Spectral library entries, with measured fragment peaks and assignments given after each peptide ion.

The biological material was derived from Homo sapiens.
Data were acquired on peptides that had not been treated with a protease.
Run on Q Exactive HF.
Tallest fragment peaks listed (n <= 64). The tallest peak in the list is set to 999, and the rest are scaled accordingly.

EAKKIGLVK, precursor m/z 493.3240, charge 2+
72.082/71 = immonium V
83.095/22
83.688/35
83.701/135
83.711/21
84.082/357 = immonium K-17
84.499/18
86.097/74 = immonium L/I
93.158/23
102.056/33 = a1
105.166/26
110.072/21
129.103/999 = y1-18
130.087/226 = y1-17
130.758/48
130.772/62
130.780/60
130.786/109
130.798/51
130.808/26
136.077/24
136.096/18
147.113/505 = y1
149.908/22
155.082/35
173.092/120 = a2
183.077/29 = b2-18
189.749/23
200.140/48
201.088/31 = b2
210.648/25
210.658/50
228.171/37 = y2-18
246.182/157 = y2
257.197/49
311.171/29 = b3-18
342.043/29
359.268/23 = y3
383.265/29 = internal IGLV
393.285/70 = y7^2
397.269/73
416.288/108 = y4
428.804/55 = y8^2
439.267/93 = b4-18
511.359/40
523.144/43
529.372/177 = y5
552.352/81 = b5-18
611.058/34
639.457/44
657.468/200 = y6
722.457/60 = b7-18
785.566/53 = y7
793.515/43
821.522/79 = b8-18
839.548/52
859.249/34
863.989/37
899.777/38
967.632/864
985.652/291
Confidence in the match: 0.99

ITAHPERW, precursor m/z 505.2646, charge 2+
70.066/110 = immonium P
72.082/69
74.061/30 = immonium T
74.576/22
83.692/55
83.699/94
83.706/145
84.045/48 = immonium E-18
84.082/187
86.097/400 = immonium L/I
96.064/27
101.071/31
104.288/21
104.931/22
110.072/451 = immonium H
114.162/23
115.087/26
116.202/25
129.103/181
130.740/29
130.770/64
130.778/86
130.789/244
130.805/34
136.076/66
142.123/58
159.092/40 = immonium W
170.118/35
175.088/29
178.134/46
181.109/53 = internal AH-28
182.274/26
183.291/26
187.144/110 = a2
197.129/99 = b2-18
209.103/119 = internal AH
209.562/75
215.139/80 = b2
221.093/31
268.166/57 = b3-18
310.151/55 = internal TAH
344.028/71
345.030/206
346.028/27
351.554/31
361.198/36 = y2
362.681/101 = y5^2
373.732/28
395.241/111
401.215/58
412.224/37
469.084/71
477.826/38
499.640/33
523.157/65
570.271/40 = y4-17
587.294/999 = y4
724.354/77 = y5
795.388/150 = y6
828.423/41
870.745/48
896.436/147 = y7
945.269/53
1009.528/240 = p
Confidence in the match: 0.99

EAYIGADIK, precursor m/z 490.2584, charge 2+
69.071/32
72.082/61
75.303/27
83.678/23
83.690/31
83.704/161
83.711/75
84.045/51 = immonium E-18
84.081/112 = immonium K-17
86.097/799 = immonium L/I
88.076/33
90.412/26
90.868/25
100.113/35
100.672/25
102.056/117 = a1
103.026/28
110.072/59
120.082/154
129.103/169 = y1-18
130.735/29
130.759/39
130.773/70
130.799/117
136.076/829 = immonium Y
139.124/112
147.044/29
147.113/118 = y1
155.082/106
169.779/28
171.150/28
173.093/151 = a2
183.077/92 = b2-18
201.088/129 = b2
209.041/100
229.155/138
232.515/47
233.165/59
244.093/110 = internal GAD
249.160/165
260.198/284 = y2
260.565/298
275.121/33
275.197/54
284.193/34
303.192/123
318.146/66
329.182/82
346.140/71 = b3-18
357.177/121 = internal IGAD
364.150/63 = b3
444.309/79
465.608/44
503.284/999 = y5
523.130/48
523.167/63
576.029/46
604.329/56
616.368/277 = y6
779.021/52
779.419/52
Confidence in the match: 0.99

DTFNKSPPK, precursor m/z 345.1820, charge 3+
72.081/153
74.061/79 = y1^2
83.693/75
83.699/134
83.705/91
84.045/115
84.081/214 = immonium K-17
86.097/175
88.040/219 = a1
88.076/36
100.113/59
110.072/78
120.081/292 = immonium F
129.102/210 = y1-18
130.086/51 = y1-17
130.754/39
130.766/57
130.776/139
130.782/43
130.786/52
130.791/76
136.076/999
138.470/30
144.066/171
147.113/91 = y1
150.059/32
159.307/28
182.081/81
183.113/66
189.087/160 = a2
199.073/34 = b2-18
201.124/30
210.547/61
210.557/35
217.082/86 = b2
217.097/42
221.128/47
226.118/43
226.155/46 = y2-18
243.145/42
244.165/183 = y2
250.811/32
251.102/59
262.120/35
308.345/28
327.173/44
327.197/34
341.218/239 = y3
358.679/31
428.252/48 = y4
508.170/40
523.108/89
Confidence in the match: 0.99

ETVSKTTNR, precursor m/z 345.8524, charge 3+
72.082/641 = immonium V
74.061/193 = immonium T
84.045/165 = immonium E-18
84.082/644 = immonium K-17
86.097/89
100.113/58
102.056/90 = a1
110.072/46
118.123/54
123.081/83
129.103/999
130.087/40
130.764/35
140.071/250
147.113/37
152.057/239
155.118/83
157.946/37
159.114/36
167.082/54
171.113/35
173.129/114
175.119/53 = y1
183.114/70
185.093/155
185.924/366
187.108/30
195.077/24
201.124/24
203.934/50
210.535/18
213.088/63 = b2-18
216.135/184
216.942/32
224.093/56
226.155/46
229.167/37
231.098/18 = b2
234.109/23
242.004/22
242.150/19
266.151/42
272.136/26 = y2-17
277.166/40
289.162/50 = y2
294.146/19
299.172/19
310.182/22 = y5^2
328.137/50
328.158/27
328.175/30
390.210/206 = y3
395.241/60
399.273/36
430.861/42
473.248/86 = y4-18
491.258/614 = y4
523.080/20
533.307/18
619.355/75 = y5
688.376/55 = y6-18
691.375/57
706.386/234 = y6
805.453/29 = y7
Confidence in the match: 0.99